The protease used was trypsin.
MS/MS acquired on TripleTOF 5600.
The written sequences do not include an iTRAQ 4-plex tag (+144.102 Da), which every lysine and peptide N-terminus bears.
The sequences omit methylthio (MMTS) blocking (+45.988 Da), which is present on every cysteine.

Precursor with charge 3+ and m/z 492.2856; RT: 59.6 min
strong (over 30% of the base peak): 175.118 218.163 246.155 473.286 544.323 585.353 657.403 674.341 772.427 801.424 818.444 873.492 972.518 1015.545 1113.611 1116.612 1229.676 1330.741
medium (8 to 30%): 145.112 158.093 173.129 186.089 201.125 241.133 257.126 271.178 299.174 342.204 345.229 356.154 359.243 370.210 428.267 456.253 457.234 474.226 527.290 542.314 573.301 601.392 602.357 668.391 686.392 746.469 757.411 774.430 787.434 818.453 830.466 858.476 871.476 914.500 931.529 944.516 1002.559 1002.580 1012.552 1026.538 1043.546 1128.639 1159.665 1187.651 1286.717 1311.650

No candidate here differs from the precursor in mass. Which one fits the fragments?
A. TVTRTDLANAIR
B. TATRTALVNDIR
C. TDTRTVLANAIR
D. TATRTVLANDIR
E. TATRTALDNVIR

Answer: A

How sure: very high, 99%
Peak labels: {"158.09": "y_1-NH3+", "173.13": "int VT-CO", "175.12": "y_1+", "186.09": "int AN", "201.13": "int VT", "218.16": "a_1+", "246.16": "b_1+", "257.13": "int ANA", "271.18": "y_2-NH3+", "299.17": "int LAN", "345.23": "b_2+", "359.24": "y_3+", "370.21": "int LANA", "428.27": "b_3-H2O+", "456.25": "y_4-NH3+", "473.29": "y_4+", "527.29": "y_5-NH3+", "544.32": "y_5+", "585.35": "b_4-NH3+", "657.40": "y_6+", "686.39": "b_5-NH3+", "772.43": "y_7+", "801.42": "b_6-NH3+", "818.45": "b_6+", "873.49": "y_8+", "914.50": "b_7-NH3+", "931.53": "b_7+", "1002.58": "b_8+", "1012.55": "y_9-NH3+", "1113.61": "y_10-NH3+", "1116.61": "b_9+", "1187.65": "b_10+", "1229.68": "y_11+"}